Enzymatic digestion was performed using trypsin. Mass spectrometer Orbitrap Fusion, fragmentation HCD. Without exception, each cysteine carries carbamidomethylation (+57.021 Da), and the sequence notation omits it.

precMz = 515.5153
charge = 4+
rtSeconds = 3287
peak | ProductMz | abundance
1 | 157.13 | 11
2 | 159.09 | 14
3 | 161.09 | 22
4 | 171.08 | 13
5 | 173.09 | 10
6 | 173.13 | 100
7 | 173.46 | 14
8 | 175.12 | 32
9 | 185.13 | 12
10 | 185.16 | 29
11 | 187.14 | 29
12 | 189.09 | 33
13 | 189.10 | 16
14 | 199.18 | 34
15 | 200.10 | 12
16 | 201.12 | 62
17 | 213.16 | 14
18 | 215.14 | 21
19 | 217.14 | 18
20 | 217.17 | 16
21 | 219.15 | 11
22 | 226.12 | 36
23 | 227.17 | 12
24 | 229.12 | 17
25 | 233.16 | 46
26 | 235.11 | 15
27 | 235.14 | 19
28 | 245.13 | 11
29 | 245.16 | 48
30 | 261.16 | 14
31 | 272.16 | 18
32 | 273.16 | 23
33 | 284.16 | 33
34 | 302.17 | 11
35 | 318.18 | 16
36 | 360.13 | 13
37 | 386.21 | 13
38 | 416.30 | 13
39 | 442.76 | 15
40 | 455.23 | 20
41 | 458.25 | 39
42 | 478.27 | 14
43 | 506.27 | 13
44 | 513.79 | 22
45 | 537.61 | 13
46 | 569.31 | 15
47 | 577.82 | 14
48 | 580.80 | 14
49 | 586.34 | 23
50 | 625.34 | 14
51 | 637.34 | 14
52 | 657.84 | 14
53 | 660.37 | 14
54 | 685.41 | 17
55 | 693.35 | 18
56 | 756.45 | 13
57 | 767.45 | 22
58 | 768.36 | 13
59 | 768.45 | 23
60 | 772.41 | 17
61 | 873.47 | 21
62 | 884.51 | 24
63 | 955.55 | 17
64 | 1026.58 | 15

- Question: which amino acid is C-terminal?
  K = lysine.

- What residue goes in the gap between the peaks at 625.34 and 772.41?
  The observed gap, 147.07, agrees with the residue mass of phenylalanine (F), 147.07.

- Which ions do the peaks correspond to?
  318.18 y3 +NGK
455.23 y4 +H
625.34 y6 +AV
772.41 y7 +F
693.35 y12^2
537.61 y14^3 +PQ
189.09 b2 +ST
302.17 b3 +I
171.08 b2-18
284.16 b3-18
161.09 a2

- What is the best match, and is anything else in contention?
  STIFPQFVEHTFAVHNGK - 0.99

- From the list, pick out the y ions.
  y3, y4, y6, y7, y12 and y14.